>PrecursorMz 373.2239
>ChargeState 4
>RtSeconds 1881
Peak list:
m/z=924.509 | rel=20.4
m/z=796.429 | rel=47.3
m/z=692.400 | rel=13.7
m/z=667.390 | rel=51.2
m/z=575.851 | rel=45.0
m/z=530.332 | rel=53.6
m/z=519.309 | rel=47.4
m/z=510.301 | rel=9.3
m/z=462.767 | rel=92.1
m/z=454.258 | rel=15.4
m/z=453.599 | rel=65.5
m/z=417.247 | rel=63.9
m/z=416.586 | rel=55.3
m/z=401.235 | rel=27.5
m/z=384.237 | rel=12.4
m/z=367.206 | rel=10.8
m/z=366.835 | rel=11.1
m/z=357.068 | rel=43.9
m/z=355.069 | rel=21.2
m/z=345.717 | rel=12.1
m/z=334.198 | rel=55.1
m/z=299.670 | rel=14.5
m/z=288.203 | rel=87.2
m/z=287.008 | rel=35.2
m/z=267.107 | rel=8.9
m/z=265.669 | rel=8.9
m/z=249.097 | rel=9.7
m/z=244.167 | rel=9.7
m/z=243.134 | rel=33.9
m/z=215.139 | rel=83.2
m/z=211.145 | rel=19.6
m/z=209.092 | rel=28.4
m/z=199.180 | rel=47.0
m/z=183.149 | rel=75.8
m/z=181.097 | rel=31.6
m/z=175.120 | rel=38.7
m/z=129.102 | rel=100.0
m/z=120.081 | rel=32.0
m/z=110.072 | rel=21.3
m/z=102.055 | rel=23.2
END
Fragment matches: 175.12 (y1 +R); 288.20 (y2 +L); 417.25 (y3 +E); 530.33 (y4 +I); 265.67 (y4++); 667.39 (y5 +H); 334.20 (y5++); 796.43 (y6 +E); 462.77 (y7++ +K); 519.31 (y8++ +I); 575.85 (y9++ +L); 384.24 (y9+++); 416.59 (y10+++ +P); 243.13 (b2 +LE); 454.26 (y7-NH3++); 510.30 (y8-H2O++); 215.14 (a2); 183.15 (internal PL-CO); 211.15 (internal PL); 249.10 (internal EH-H2O); 267.11 (internal EH); 102.06 (immonium E); 110.07 (immonium H)
Proposed peptide: LEPLIKEHIELR (99%)
Modified residues: none
Theoretical neutral mass: 1488.8664 Da
Precursor mass error: +0.1 ppm
Intensity explained: 65%
Backbone bonds with an ion: 10 of 11
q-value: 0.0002
Order taken from the database: L1-E2

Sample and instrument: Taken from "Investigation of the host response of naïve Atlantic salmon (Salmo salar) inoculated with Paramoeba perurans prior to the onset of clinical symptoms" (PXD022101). Species sampled: Salmo salar. Conditions of this sample: material: blood serum. Digestion: trypsin. The instrument in this experiment was Q Exactive; ions were fragmented by HCD.